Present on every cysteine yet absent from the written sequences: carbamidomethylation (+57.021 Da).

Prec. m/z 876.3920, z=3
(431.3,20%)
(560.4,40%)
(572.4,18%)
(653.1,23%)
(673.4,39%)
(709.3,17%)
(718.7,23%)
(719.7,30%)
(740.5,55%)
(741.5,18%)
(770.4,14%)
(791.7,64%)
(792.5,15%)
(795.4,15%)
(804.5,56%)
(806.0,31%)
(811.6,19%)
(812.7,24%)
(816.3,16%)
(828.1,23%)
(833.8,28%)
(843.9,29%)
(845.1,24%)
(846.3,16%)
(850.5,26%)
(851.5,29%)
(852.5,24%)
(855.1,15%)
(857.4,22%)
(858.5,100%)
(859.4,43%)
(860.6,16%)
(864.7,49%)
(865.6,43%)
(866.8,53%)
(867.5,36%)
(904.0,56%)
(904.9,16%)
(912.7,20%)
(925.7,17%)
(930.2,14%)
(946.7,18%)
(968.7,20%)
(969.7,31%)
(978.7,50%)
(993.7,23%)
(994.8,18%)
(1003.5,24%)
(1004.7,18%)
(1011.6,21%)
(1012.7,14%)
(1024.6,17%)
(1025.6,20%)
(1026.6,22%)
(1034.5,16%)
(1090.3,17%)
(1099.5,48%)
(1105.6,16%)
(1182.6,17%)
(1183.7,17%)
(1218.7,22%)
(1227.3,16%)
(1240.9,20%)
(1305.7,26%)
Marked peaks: 431.3 y3 | 560.4 y4 | 673.4 y5 | 804.5 y6 or y14 2+ | 912.7 b18 2+ | 925.7 y18 2+ | 1003.5 y8 | 1004.7 y8 isotope | 1034.5 b20 2+ | 1218.7 y10 | 1227.3 b23 2+ | 1305.7 y11
Top candidate: QQQQQHGGAGGNMSSQQAMLEQQR
P(correct): 0.90
Modified residues: none; Calculated mass: 2626.1725 Da; Mass error: -7.0 ppm; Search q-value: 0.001; Source protein: ARID domain-containing protein (CHLRE_12g508050v5, A0A2K3D2T6); Protein positions: 1282-1305; Protein's organism: Chlamydomonas reinhardtii; Measured neutral mass: 2626.154 Da

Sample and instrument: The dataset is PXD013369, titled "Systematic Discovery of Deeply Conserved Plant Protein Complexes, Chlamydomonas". The sample under study is from Chlamydomonas reinhardtii. Experimental condition: run type: fraction series; strain: UTEX 2337 (cell wall-less); material: whole cells; extract: nuclear extract (CelLytic PN kit); method: size exclusion fractionation (BioSep-SEC-s4000), Orbitrap Fusion; fraction: 34. Protease for the digest: trypsin. Fragment masses are of low resolution, good to about 0.5 m/z.